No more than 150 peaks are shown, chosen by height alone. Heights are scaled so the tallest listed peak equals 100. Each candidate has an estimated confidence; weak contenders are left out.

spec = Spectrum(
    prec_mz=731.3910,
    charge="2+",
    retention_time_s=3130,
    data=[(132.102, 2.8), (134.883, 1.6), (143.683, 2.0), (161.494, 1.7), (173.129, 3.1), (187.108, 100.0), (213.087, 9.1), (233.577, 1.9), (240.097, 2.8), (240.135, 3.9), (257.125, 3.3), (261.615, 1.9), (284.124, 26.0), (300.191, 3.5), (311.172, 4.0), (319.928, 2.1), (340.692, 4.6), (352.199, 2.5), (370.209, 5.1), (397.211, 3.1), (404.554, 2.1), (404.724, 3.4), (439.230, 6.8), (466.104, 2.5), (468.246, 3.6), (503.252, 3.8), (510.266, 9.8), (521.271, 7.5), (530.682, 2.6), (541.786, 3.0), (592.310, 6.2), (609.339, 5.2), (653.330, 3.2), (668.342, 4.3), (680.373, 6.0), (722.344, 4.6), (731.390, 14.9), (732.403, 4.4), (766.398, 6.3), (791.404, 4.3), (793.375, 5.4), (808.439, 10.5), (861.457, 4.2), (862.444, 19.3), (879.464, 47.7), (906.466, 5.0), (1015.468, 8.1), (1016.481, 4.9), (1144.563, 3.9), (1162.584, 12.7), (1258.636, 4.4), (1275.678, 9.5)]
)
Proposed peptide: QQLPAAAQAPDALPA
Conf.: 0.99
Next best: none close
PTMs: none
Elemental formula: C64H104N18O21
Calculated monoisotopic mass: 1460.7623 Da
Precursor error: +3.5 ppm
Matched intensity: 81%
Cleavages seen: 8 of 14
Source protein: NEDD4-like E3 ubiquitin-protein ligase WWP2 (WWP2, O00308)
Protein's organism: Homo sapiens
Observed mass: 1460.767 Da
Annotation: y2 at 187.108, internal PD at 213.087, b2-NH3 at 240.097, internal PAA at 240.135, b2 at 257.125, internal APD at 284.124, y3 at 300.191, internal PAAA at 311.172, b3-H2O at 352.199, b3 at 370.209, internal PDAL at 397.211, internal PAAAQ at 439.230, y5-H2O at 468.246, internal PAAAQA at 510.266, b5-NH3 at 521.271, b6-NH3 at 592.310, b6 at 609.339, b7 at 680.373, precursor^2+ at 731.390, b8-NH3 at 791.404, b8 at 808.439, b9-H2O at 861.457, b9-NH3 at 862.444, b9 at 879.464, y10-H2O at 906.466, b12-H2O at 1144.563, b12 at 1162.584, b13-NH3 at 1258.636, b13 at 1275.678

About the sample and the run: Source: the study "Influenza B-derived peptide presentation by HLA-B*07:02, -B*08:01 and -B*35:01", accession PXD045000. In terms of species, the sample is from Homo sapiens. Sample details: strain: C1R.B*07:02; material: B-lymphoblastoid cells; genotype: transfected with HLA-B*07:02; treatment: uninfected; extract: HLA class I peptides immunopurified with W6/32 antibody; fraction: pool 4. Measurement was carried out with no protease digestion. Note that the instrument was Q Exactive.